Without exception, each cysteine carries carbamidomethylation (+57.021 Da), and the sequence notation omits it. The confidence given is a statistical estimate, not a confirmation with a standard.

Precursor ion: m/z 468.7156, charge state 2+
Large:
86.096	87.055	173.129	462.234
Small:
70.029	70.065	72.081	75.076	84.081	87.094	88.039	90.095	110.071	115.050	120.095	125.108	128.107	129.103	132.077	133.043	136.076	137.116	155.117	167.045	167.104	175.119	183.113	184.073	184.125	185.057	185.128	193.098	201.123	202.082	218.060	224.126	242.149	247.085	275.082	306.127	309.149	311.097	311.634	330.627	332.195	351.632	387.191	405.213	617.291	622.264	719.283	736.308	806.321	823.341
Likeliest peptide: LSNCGYGR[+10.0083] - 0.99
Calculated monoisotopic mass: 935.4159 Da
Precursor mass error: +0.8 ppm
Matched intensity: 79%
Protein: Protein PRRC2B (PRRC2B, Q5JSZ5)
Species: Homo sapiens
Measured neutral mass: 935.417 Da
Order not shown by the fragments: none
Fragment assignments:
86.096	immonium L/I
87.055	immonium N
133.043	immonium C(cam)
136.076	immonium Y
173.129	a2
183.113	b2-H2O
184.073	internal SN-H2O
185.128	y1
201.123	b2
202.082	internal SN
218.060	internal CG
242.149	y2
247.085	internal NC-CO
275.082	internal NC
311.634	y5²⁺
405.213	y3
462.234	y4
622.264	y5
719.283	y6-NH3
736.308	y6
806.321	y7-NH3
823.341	y7

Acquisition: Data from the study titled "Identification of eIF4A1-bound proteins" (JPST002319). Organism of origin: Homo sapiens. Sample conditions: strain: HEK293; material: cells; extract: streptavidin pulldown; silac mix: light naive cells vs heavy SBP-tagged eIF4A1-expressing cells. The protease here was trypsin. Acquisition instrument: Q Exactive.